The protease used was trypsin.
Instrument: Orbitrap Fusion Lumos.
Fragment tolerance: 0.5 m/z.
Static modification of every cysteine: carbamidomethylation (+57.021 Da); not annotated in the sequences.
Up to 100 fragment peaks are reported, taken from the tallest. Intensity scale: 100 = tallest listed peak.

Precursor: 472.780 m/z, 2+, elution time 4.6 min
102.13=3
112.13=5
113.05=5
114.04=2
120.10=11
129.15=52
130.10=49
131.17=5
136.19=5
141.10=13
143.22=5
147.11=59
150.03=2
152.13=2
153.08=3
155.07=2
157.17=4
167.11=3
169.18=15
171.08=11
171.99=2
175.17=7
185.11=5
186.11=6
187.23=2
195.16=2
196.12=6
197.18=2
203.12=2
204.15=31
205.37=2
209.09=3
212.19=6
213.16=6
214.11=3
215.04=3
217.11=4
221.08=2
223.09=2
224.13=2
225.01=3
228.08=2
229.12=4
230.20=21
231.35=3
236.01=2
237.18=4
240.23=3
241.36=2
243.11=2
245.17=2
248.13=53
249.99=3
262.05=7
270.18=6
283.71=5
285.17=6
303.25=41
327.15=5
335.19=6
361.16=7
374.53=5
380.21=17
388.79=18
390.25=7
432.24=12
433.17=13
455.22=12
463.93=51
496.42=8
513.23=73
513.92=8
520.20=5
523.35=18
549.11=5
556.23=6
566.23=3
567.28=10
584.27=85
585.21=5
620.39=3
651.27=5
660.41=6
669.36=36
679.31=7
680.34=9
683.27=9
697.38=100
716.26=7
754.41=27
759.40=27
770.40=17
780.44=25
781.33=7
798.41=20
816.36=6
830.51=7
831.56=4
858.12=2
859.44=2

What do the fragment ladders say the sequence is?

For the precursor at m/z 472.780 in charge state 2+, the neutral mass is 943.545 Da.

The y-ion series, read from the C-terminus, with a start of 19.018 (water plus a proton):
y1 147.11: +128.09 = K/Q
y2 248.13: +101.02 = T
y3 361.16: +113.03 = L/I
y4 432.24: +71.08 = A
y6 660.41: +228.17 = perhaps D + L/I, or E + V, or M + P, or N + N (order unknown)
y7 816.36: +155.95 = R
How far from the last y ion to MH+? 128.19 = K/Q

b series read N-terminus first; origin at a proton (1.007):
b2 285.17: +284.16 = perhaps F + H, or H + M(+15.99), or K/Q + R (order unknown)
b4 513.23: +228.06 = perhaps D + L/I, or E + V, or M + P, or N + N (order unknown)
b5 584.27: +71.04 = A
b6 697.38: +113.11 = L/I
b7 798.41: +101.03 = T
Remaining mass between the last b ion and MH+ - H2O: 128.13 = K/Q

That gives (K/Q)R[228.06 Da]ALT(K/Q); these steps do not settle the rest. Each L may be isoleucine.

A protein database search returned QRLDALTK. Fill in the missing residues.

LD accounts for the 228.06 gap (calc. 228.111).
The whole peptide comes to 943.545 Da, against 943.545 measured.

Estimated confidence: 95%
Peaks accounted for:
129.15 y1-H2O+
147.11 y1+
230.20 y2-H2O+
248.13 y2+
285.17 b2+
361.16 y3+
380.21 b3-H2O+
432.24 y4+
463.93 prec-H2O++
513.23 b4+
556.23 a5+
566.23 b5-H2O+
567.28 b5-NH3+
584.27 b5+
585.21 b5+ iso1
660.41 y6+
679.31 b6-H2O+
680.34 b6-NH3+
697.38 b6+
770.40 a7+
780.44 b7-H2O+
798.41 b7+
816.36 y7+